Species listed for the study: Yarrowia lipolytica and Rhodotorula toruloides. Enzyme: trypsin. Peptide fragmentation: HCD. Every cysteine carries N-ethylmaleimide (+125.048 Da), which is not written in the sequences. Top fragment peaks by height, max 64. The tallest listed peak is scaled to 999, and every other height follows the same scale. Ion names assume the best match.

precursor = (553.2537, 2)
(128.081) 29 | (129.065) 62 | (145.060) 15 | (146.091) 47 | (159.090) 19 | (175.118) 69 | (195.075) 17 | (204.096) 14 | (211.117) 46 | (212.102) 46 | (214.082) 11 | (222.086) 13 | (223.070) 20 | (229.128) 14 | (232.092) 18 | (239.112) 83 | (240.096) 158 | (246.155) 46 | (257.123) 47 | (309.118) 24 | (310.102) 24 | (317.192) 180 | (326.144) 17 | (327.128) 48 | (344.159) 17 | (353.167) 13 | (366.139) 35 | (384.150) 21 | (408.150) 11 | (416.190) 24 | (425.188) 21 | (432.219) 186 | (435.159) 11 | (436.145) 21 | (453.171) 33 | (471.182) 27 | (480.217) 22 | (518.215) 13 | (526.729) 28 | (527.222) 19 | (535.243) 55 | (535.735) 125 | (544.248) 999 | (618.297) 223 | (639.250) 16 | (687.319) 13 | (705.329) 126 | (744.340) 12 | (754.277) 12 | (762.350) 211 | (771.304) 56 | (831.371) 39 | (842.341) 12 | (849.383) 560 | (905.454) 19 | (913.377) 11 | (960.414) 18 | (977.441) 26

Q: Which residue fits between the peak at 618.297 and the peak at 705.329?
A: A residue mass of 87.032, that of serine (S), matches the observed gap of 87.032.

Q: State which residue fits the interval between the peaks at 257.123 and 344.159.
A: gap=87.036; residue=serine (S); residue mass=87.032

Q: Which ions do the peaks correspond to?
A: {"145.060": "internal SG", "159.090": "imm(W)", "175.118": "y1", "214.082": "internal SGS-H2O", "229.128": "a2", "232.092": "internal SGS", "239.112": "b2-H2O", "240.096": "b2-NH3", "246.155": "y2", "257.123": "b2", "317.192": "y3", "326.144": "b3-H2O", "327.128": "b3-NH3", "344.159": "b3", "353.167": "y6++", "384.150": "b4-NH3", "416.190": "y8-H2O++", "432.219": "y4", "471.182": "b5-NH3", "480.217": "y9-H2O++", "544.248": "precursor-H2O++", "618.297": "y5", "687.319": "y6-H2O", "705.329": "y6", "744.340": "y7-H2O", "762.350": "y7", "771.304": "b7-H2O", "831.371": "y8-H2O", "842.341": "b8-H2O", "849.383": "y8", "913.377": "b9-H2O", "960.414": "y9-NH3", "977.441": "y9"}

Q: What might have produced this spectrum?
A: QQSGSWDAAR, 0.99